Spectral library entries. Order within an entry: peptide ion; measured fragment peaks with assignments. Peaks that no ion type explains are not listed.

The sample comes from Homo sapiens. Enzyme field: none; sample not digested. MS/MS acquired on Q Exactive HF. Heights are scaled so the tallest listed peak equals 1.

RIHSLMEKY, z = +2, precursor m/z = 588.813
mass=84.04;height=0.161 = E-18 immonium
mass=84.08;height=1.000 = K-17 immonium
mass=86.10;height=0.340 = L/I immonium
mass=101.11;height=0.055 = K immonium
mass=102.06;height=0.094 = E immonium
mass=104.05;height=0.079 = M immonium
mass=110.07;height=0.217 = H immonium
mass=136.08;height=0.202 = Y immonium
mass=182.08;height=0.060 = y1
mass=270.19;height=0.031 = b2
mass=293.15;height=0.036 = y2-17
mass=310.18;height=0.165 = y2
mass=407.25;height=0.056 = b3
mass=494.28;height=0.101 = b4
mass=579.37;height=0.077 = a5
mass=607.37;height=0.220 = b5
mass=710.41;height=0.183 = a6
mass=738.41;height=0.343 = b6
mass=839.45;height=0.381 = a7
mass=867.45;height=0.859 = b7
Posterior probability: 0.99